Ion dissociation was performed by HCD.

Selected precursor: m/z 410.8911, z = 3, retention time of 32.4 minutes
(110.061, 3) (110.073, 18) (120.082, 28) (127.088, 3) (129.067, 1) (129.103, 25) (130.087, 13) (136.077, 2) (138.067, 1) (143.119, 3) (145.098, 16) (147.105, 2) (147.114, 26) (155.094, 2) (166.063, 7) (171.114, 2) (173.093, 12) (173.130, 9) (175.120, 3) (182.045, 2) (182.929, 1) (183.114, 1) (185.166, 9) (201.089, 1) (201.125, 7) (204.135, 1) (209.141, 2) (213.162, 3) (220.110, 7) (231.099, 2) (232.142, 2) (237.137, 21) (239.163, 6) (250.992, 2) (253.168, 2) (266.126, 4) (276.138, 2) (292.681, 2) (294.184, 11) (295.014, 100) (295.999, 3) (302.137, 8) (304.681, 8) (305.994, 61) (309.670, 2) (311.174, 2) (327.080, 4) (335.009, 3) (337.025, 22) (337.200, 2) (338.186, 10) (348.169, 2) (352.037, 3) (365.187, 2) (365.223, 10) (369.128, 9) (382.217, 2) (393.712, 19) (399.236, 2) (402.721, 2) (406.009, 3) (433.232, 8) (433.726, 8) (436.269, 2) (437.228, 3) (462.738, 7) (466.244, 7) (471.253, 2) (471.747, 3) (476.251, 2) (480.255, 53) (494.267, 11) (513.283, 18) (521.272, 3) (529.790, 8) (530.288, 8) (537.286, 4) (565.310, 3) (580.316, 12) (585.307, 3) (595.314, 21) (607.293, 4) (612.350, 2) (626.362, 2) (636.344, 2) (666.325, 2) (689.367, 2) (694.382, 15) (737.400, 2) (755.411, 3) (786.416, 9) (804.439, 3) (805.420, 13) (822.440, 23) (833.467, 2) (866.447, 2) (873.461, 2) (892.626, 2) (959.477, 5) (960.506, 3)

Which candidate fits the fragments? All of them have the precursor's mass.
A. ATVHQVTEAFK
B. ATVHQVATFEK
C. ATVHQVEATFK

ATVHQVTEAFK, choice A.

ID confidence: secure
Assigned peaks:
imm. H	110.073
imm. F	120.082
y1-H2O	129.103
y1-NH3	130.087
a2	145.098
y1	147.114
b2	173.093
y3²⁺	183.114
y2	294.184
int. TEA	302.137
b6-H2O²⁺	309.670
int. TVH	338.186
y3	365.223
y7-H2O²⁺	402.721
b8²⁺	433.726
int. TVHQ	466.244
y8-H2O²⁺	471.253
y4-H2O	476.251
y8²⁺	480.255
y4	494.267
y9-NH3²⁺	521.272
y9²⁺	529.790
y9²⁺ iso1	530.288
b5	537.286
y10²⁺	580.316
y5	595.314
y6	694.382
b7	737.400
y7-H2O	804.439
y7-NH3	805.420
y7	822.440
b8	866.447